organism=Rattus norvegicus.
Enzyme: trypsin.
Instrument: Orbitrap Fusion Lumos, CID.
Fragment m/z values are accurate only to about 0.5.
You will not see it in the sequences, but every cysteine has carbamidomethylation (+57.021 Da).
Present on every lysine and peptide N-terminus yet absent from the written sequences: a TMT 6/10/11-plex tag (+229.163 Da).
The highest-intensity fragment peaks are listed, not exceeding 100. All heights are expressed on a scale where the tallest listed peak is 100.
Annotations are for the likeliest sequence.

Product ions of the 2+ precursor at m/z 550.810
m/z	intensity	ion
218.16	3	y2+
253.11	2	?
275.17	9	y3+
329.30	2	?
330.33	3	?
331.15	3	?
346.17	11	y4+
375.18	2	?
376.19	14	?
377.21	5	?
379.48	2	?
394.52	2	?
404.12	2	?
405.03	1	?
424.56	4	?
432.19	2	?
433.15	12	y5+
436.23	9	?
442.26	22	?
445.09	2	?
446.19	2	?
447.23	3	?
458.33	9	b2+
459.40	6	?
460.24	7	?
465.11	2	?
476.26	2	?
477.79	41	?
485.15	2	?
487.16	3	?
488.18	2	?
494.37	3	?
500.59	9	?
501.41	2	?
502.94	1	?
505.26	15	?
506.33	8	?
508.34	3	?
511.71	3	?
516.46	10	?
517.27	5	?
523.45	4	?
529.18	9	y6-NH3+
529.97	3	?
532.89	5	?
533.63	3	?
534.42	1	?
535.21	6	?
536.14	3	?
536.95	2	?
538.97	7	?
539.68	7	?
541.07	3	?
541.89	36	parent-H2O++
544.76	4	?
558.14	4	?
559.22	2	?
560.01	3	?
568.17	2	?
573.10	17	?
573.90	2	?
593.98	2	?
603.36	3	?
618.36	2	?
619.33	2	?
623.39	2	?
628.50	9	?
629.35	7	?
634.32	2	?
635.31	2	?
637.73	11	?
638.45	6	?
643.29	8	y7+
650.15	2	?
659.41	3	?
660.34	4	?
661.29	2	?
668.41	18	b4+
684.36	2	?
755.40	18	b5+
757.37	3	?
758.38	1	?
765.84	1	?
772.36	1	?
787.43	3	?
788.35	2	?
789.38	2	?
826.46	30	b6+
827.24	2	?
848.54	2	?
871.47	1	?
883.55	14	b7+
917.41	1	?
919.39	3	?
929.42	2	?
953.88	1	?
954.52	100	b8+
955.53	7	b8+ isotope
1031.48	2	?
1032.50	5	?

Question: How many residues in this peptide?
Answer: Length: 9 residues.

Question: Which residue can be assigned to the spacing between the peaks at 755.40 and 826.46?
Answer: It works out to 71.06, which fits alanine (A) (residue mass 71.04).

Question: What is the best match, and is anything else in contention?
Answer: VEPLSAGAQ
Confidence in the match: 99%

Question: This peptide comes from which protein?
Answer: Cytochrome P450, family 4, subfamily f, polypeptide 1 (Cyp4f1, A6K970), residues 516 to 524.

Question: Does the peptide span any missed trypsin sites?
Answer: It has none.